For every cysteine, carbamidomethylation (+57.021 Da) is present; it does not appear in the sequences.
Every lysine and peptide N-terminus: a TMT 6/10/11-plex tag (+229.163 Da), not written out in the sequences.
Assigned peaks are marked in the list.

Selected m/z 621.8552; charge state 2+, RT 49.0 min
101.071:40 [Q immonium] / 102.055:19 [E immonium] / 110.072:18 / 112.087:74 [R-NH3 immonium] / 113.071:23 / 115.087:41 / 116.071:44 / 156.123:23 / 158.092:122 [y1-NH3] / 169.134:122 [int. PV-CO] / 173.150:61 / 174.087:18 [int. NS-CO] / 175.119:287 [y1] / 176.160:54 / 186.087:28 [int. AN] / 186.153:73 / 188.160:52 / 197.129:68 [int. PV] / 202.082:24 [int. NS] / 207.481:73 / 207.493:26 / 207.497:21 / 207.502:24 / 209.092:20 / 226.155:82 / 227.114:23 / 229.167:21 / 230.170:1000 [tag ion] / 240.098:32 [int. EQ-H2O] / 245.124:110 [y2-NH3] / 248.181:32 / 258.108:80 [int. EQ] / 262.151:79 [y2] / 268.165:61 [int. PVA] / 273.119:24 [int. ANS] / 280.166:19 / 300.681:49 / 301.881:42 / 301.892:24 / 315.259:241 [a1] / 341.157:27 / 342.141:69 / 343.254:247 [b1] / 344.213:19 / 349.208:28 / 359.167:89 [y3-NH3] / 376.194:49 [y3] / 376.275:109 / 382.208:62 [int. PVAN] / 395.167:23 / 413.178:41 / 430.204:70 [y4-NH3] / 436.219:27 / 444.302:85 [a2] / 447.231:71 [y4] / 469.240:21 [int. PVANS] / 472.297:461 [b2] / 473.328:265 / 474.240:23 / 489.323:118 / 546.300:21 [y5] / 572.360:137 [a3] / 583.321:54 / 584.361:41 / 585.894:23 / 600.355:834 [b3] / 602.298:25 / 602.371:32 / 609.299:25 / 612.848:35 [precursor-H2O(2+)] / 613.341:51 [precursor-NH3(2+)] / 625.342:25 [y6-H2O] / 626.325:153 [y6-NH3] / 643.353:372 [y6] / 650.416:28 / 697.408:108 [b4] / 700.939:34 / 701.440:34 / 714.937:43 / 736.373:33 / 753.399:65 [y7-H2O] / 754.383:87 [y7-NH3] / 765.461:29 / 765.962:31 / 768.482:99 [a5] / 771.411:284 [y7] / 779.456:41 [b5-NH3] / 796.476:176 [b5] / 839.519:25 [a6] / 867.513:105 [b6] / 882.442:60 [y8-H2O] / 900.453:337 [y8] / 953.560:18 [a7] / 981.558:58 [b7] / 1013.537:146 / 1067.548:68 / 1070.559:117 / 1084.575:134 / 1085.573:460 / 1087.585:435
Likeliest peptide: IEQPVANSR, probability 99%
Modifications: only the fixed ones
Elemental formula: C50[13C]4H92N15[15N]O17
Calculated monoisotopic mass: 1241.6931 Da
Share of listed intensity explained: 66%
Protein: Isoform 3 of Titin (Ttn, A2ASS6-3)
Measured neutral mass: 1241.696 Da

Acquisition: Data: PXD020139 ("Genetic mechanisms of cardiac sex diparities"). Source species: Mus musculus. Experimental condition: material: heart; mixed conditions: sexes and strains or genotypes in one TMT set; fraction: 3. Digestion was done with trypsin. MS/MS on Q Exactive HF, fragmentation by HCD.